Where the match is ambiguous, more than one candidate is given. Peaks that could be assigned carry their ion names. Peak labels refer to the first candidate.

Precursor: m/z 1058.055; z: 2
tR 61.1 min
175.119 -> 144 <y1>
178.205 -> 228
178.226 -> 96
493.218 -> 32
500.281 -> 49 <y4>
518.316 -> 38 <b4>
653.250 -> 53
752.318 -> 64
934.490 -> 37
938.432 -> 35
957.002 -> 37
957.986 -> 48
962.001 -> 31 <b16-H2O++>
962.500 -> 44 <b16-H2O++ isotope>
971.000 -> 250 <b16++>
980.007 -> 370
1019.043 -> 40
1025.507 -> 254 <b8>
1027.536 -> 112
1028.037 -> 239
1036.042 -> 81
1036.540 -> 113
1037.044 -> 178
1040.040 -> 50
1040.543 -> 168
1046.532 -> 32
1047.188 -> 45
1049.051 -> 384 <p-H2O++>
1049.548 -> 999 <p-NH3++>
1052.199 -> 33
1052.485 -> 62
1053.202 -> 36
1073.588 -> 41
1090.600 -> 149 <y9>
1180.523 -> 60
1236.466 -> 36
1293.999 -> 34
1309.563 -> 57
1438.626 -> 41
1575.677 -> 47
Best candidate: VVYRQYTDSTFRVPVER, 90%
Modifications: none
Calculated monoisotopic mass: 2114.0909 Da
Cleavages seen: 4 of 16
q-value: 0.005
Precursor neutral mass: 2114.095 Da
Residues whose order the peaks leave open: V1-R4, Q5-D8, S9-V13, P14-E16

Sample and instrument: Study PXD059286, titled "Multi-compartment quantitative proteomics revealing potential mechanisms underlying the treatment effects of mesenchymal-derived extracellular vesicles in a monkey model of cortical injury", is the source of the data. The sample was taken from Macaca mulatta. The enzyme used for digestion was trypsin. Measured on Orbitrap Fusion Lumos (HCD).